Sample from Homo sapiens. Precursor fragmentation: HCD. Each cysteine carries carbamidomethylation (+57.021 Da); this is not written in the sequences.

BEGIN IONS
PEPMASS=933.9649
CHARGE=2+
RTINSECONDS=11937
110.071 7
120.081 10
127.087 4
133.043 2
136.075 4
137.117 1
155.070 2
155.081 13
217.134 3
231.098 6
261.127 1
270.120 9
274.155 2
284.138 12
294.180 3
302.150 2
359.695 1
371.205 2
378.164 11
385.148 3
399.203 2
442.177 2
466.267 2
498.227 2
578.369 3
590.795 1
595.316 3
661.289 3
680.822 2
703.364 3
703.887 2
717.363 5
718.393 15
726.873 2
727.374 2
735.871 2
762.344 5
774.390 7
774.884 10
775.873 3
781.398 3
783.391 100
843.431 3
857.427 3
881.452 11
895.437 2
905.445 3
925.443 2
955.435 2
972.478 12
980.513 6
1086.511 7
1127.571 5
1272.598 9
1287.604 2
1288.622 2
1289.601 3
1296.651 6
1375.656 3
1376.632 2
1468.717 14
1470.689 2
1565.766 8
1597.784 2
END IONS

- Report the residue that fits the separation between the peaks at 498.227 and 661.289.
  The gap is 163.062, which matches tyrosine (Y), residue mass 163.063.

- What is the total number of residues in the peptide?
  Its length is 16 residues.

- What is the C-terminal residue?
  Asparagine, written N.

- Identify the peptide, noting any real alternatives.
  GPFPPVWNPITYLDHN (99%)

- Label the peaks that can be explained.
  y13++ at 783.39, y12 at 1468.72, b2 at 155.08, b3-H2O at 284.14, y8 at 972.48, y13-NH3++ at 774.88, Imm-F at 120.08, y2 at 270.12, y10 at 1272.60, y13 at 1565.77, y9 at 1086.51, Imm-H at 110.07, y13-H2O++ at 774.39, y6 at 762.34, a2 at 127.09, Imm-Y at 136.08, b7 at 781.40, y7-H2O at 857.43, b6 at 595.32, y3 at 385.15, internal-PITYLD at 703.36, internal-PPV at 294.18, y5 at 661.29, y15++ at 905.45, a4 at 371.21, b3 at 302.15, p-NH3++ at 925.44, b14 at 1597.78, y4 at 498.23, b8 at 895.44, a3 at 274.16, y8-NH3 at 955.44, b4 at 399.20

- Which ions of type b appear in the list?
  b2, b3, b4, b6, b7, b8 and b14.

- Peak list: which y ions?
  y2, y3, y4, y5, y6, y8, y9, y10, y12, y13 and y15.